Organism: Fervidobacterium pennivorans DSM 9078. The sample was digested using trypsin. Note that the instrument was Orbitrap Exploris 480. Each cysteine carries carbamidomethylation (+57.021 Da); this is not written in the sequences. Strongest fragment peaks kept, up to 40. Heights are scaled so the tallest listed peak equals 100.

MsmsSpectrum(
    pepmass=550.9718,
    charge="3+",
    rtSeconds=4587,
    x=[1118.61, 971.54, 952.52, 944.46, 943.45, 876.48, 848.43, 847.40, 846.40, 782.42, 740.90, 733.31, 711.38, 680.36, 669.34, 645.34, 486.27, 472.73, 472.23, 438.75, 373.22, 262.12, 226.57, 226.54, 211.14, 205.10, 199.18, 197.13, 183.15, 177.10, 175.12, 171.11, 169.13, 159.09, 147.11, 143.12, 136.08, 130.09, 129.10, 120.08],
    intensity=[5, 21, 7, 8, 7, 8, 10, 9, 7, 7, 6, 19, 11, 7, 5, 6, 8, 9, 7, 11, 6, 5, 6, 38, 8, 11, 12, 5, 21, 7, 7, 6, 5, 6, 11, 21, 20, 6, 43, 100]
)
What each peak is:
175.12	y1 +R
711.38	y5
740.90	y11(2+)
171.11	b2 +AV
143.12	a2
120.08	immonium F
136.08	immonium Y
Rank 1: AVYKDLLHFEFIR - probable, 90%
Molecular formula: C80H119N19O19 | Calculated mass: 1649.8930 Da | Mass error: +0.4 ppm | Cleavages seen: 3 of 12 | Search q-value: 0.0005 | Protein match: Membrane protein (Ferpe_1827, H9UED5) | Observed mass: 1649.894 Da